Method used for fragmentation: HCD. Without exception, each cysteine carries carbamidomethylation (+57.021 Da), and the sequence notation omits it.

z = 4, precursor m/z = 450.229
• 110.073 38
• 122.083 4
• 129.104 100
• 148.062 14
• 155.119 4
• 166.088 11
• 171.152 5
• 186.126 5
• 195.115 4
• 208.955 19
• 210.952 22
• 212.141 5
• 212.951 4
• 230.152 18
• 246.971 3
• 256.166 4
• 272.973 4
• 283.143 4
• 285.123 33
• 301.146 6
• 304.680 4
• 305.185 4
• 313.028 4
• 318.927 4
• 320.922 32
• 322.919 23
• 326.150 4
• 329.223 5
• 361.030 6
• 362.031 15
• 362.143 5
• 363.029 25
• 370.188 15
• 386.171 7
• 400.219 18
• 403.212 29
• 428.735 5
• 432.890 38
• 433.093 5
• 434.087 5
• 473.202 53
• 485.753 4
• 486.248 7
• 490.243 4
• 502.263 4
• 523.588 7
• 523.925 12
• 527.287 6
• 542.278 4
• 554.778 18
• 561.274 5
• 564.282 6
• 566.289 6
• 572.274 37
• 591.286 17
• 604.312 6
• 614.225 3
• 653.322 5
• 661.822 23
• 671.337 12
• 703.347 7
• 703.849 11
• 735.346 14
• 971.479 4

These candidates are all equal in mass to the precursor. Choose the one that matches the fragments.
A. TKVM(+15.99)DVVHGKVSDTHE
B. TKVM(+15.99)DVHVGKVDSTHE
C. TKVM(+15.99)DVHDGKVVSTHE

C, i.e. TKVM(+15.99)DVHDGKVVSTHE. Number of matched b and y ions: 14 for A, 17 for B and 22 for C.

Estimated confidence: 99%
Fragment ions: 110.07 immonium H | 148.06 y_1 | 186.13 GK internal | 212.14 b_2-H2O | 230.15 b_2 | 285.12 y_2 | 326.15 STH internal | 329.22 b_3 | 362.14 VM(+15.99)D internal | 370.19 y_10³⁺ | 386.17 y_3 | 400.22 y_7²⁺ | 403.21 y_11³⁺ | 428.74 y_8²⁺ | 473.20 y_4 | 486.25 y_9²⁺ | 523.59 y_14³⁺ | 523.93 y_14³⁺ M+1 | 527.29 b_5-CH4SO | 554.78 y_10²⁺ | 564.28 b_10²⁺ | 566.29 y_15³⁺ | 572.27 y_5 | 591.29 b_5 | 604.31 y_11²⁺ | 653.32 y_6-H2O | 661.82 y_12²⁺ | 671.34 y_6 | 703.35 y_13-CH4SO²⁺ | 703.85 y_13-CH4SO²⁺ M+1 | 735.35 y_13²⁺ | 971.48 y_9